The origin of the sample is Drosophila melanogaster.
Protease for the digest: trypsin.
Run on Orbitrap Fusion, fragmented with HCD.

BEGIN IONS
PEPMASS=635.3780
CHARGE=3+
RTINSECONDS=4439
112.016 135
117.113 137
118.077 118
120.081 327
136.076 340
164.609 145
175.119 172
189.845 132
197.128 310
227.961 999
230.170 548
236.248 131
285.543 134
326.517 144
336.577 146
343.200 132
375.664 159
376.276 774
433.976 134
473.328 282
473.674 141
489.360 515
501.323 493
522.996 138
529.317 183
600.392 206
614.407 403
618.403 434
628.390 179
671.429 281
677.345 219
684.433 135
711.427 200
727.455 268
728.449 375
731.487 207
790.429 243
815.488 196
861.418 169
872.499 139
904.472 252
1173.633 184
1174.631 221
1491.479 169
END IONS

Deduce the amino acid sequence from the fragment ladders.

Taking the precursor at m/z 635.3780 with its charge of 3+, we get a neutral mass of 1903.112 Da.

y series from the C-terminal end, starting value H2O + H+ (19.018):
y1 376.276: +357.258 = K(+229.16)
y2 489.360: +113.084 = L/I
y3 618.403: +129.043 = E
y4 731.487: +113.084 = L/I
Subtracting the last y ion from MH+: 1172.63 = an unread stretch

b-ion ladder, read starting at the N-terminus, from a single proton (1.007):
b? 501.323: +500.316 = an unread stretch
b? 614.407: +113.084 = L/I
b? 671.429: +57.022 = G
b? 728.449: +57.020 = G
b? 815.488: +87.039 = S
b? 872.499: +57.011 = G
b? 1173.633: +301.134 = an unread stretch

Combined: (500.316 Da)LGGSG(301.134 Da)LELK[+229.1629]. These steps give only the mass of each gap. Any L could be I.

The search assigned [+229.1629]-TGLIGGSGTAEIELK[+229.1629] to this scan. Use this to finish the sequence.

[+229.1629]-TGL weighs 500.316, for the gap of 500.316.
TAE weighs 301.127, for the gap of 301.134.
Calculated mass 1903.103 Da; observed 1903.112 Da.

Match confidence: 99%
Fragment annotation:
tag ion: 230.170
y(1): 376.276
a(3): 473.328
y(2): 489.360
b(3): 501.323
y(3)-18: 600.392
b(4): 614.407
y(3): 618.403
b(5): 671.429
b(6): 728.449
y(4): 731.487
b(7): 815.488
b(8): 872.499
b(11): 1173.633
b(11) M+1: 1174.631